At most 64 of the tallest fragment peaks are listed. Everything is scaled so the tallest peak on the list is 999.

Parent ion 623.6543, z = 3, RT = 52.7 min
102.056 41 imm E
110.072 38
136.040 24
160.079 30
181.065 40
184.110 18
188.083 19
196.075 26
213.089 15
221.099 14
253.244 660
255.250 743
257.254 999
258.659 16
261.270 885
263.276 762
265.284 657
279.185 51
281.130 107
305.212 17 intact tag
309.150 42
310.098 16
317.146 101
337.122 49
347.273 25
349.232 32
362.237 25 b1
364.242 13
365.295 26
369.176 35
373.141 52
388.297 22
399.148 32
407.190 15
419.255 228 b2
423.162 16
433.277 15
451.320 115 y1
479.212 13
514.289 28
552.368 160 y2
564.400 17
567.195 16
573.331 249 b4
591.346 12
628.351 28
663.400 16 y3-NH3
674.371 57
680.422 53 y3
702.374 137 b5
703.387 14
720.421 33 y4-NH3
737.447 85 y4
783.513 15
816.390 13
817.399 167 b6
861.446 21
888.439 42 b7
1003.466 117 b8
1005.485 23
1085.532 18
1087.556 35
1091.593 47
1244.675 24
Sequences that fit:
1. (tmtpro)-GGPGEDADEGQTK(tmtpro) (0.99)
Molecular formula: C65[13C]14H127N17[15N]4O30 | Calculated monoisotopic mass: 1867.9409 Da | Precursor error: +0.1 ppm | Intensity explained: 20% | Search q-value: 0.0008 | Species: Cricetulus griseus | Neutral mass: 1867.941 Da | Order not fixed by the main ion series: P3-G4

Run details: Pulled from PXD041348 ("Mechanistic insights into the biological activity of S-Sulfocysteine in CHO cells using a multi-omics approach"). Species of origin: Cricetulus griseus. Sample conditions: run type: fraction series; strain: CHO-K1 GS; material: cells; extract: tryptic peptides, high pH reversed-phase fraction; fraction: fraction 1. The peptides result from digestion with trypsin. The instrument was timsTOF Pro.